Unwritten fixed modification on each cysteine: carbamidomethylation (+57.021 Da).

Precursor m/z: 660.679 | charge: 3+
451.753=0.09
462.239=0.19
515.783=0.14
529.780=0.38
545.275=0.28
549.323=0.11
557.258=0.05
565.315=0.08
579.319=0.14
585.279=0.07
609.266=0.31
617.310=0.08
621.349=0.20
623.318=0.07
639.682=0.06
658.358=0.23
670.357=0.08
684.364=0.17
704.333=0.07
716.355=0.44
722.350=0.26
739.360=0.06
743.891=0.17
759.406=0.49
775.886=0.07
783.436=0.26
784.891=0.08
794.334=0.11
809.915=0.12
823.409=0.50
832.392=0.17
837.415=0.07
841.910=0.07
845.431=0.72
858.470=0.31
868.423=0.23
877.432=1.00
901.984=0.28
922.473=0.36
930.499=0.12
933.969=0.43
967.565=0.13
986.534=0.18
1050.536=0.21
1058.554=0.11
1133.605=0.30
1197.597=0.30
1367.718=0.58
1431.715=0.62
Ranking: {"LLANHPHFQVTLM[Oxidation]TADR": "high"}
Mods: oxidation on M13
Chemical formula: C87H138N26O25S
Matched intensity: 84%
Cleavages seen: 12 of 16
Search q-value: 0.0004
Precursor neutral mass: 1979.015 Da
Peak annotations: [(462.24, "y4"), (529.78, "b9(2+)"), (545.28, "y5-CH4SO"), (549.32, "b5"), (579.32, "b10(2+)"), (609.27, "y5"), (658.36, "y6-CH4SO"), (684.36, "y12-CH4SO(2+)"), (704.33, "y6-H2O"), (716.36, "y12(2+)"), (722.35, "y6"), (759.41, "y7-CH4SO"), (775.89, "y13-H2O(2+)"), (783.44, "b7"), (784.89, "y13(2+)"), (809.92, "y14-CH4SO(2+)"), (823.41, "y7"), (837.42, "b15-NH3(2+)"), (841.91, "y14(2+)"), (845.43, "y15-CH4SO(2+)"), (858.47, "y8-CH4SO"), (868.42, "y15-H2O(2+)"), (877.43, "y15(2+)"), (922.47, "y8"), (930.50, "b8"), (933.97, "y16(2+)"), (986.53, "y9-CH4SO"), (1050.54, "y9"), (1058.55, "b9"), (1133.61, "y10-CH4SO"), (1197.60, "y10"), (1367.72, "y12-CH4SO"), (1431.72, "y12")]

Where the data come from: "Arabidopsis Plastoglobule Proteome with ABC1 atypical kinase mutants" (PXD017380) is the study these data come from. Source species: Arabidopsis thaliana. Proteolytic enzyme: trypsin. Instrument | Q Exactive.